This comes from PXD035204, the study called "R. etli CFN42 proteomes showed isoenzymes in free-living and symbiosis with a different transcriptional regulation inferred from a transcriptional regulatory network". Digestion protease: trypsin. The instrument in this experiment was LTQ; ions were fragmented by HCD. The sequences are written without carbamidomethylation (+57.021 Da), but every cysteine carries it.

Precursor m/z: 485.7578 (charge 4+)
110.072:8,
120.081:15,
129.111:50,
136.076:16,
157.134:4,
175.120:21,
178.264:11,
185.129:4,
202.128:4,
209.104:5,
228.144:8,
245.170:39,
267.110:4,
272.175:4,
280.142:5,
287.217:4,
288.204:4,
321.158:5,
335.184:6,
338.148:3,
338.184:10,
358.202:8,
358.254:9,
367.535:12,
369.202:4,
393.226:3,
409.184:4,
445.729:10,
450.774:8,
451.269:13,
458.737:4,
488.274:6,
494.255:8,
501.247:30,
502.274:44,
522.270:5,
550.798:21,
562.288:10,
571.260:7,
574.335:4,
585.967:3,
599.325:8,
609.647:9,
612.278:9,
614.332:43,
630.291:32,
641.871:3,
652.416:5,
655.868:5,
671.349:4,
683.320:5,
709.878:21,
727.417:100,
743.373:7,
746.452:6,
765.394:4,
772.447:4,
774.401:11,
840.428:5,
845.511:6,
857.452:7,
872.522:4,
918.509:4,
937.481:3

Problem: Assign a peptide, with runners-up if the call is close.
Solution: IAAHEPDRLPPLEYYR - secure, 99%

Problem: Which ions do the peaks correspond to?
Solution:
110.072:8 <imm H>,
120.081:15 <unknown>,
129.111:50 <unknown>,
136.076:16 <imm Y>,
157.134:4 <a2>,
175.120:21 <y1>,
178.264:11 <unknown>,
185.129:4 <b2>,
202.128:4 <unknown>,
209.104:5 <internal-AH>,
228.144:8 <unknown>,
245.170:39 <unknown>,
267.110:4 <internal-HE>,
272.175:4 <unknown>,
280.142:5 <internal-AAH>,
287.217:4 <unknown>,
288.204:4 <unknown>,
321.158:5 <y2-NH3>,
335.184:6 <b9^3+>,
338.148:3 <internal-AHE>,
338.184:10 <y2>,
358.202:8 <unknown>,
358.254:9 <unknown>,
367.535:12 <b10^3+>,
369.202:4 <unknown>,
393.226:3 <b4>,
409.184:4 <internal-AAHE>,
445.729:10 <b8^2+>,
450.774:8 <unknown>,
451.269:13 <unknown>,
458.737:4 <unknown>,
488.274:6 <unknown>,
494.255:8 <unknown>,
501.247:30 <y3>,
502.274:44 <b9^2+>,
522.270:5 <b5>,
550.798:21 <b10^2+>,
562.288:10 <y13^3+>,
571.260:7 <unknown>,
574.335:4 <unknown>,
585.967:3 <y14^3+>,
599.325:8 <b11^2+>,
609.647:9 <y15^3+>,
612.278:9 <y4-H2O>,
614.332:43 <unknown>,
630.291:32 <y4>,
641.871:3 <unknown>,
652.416:5 <unknown>,
655.868:5 <b12^2+>,
671.349:4 <unknown>,
683.320:5 <unknown>,
709.878:21 <y11^2+>,
727.417:100 <unknown>,
743.373:7 <y5>,
746.452:6 <unknown>,
765.394:4 <y12-H2O^2+>,
772.447:4 <unknown>,
774.401:11 <y12^2+>,
840.428:5 <y6>,
845.511:6 <unknown>,
857.452:7 <unknown>,
872.522:4 <unknown>,
918.509:4 <unknown>,
937.481:3 <y7>

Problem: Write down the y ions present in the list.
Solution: y1, y2, y3, y4, y5, y6, y7, y11, y12, y13, y14 and y15.

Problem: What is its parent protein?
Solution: Adenylate/guanylate cyclase protein (cyaH, Q2K8M7), residues 126 to 141.

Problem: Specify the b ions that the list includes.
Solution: b2, b4, b5, b8, b9, b10, b11 and b12.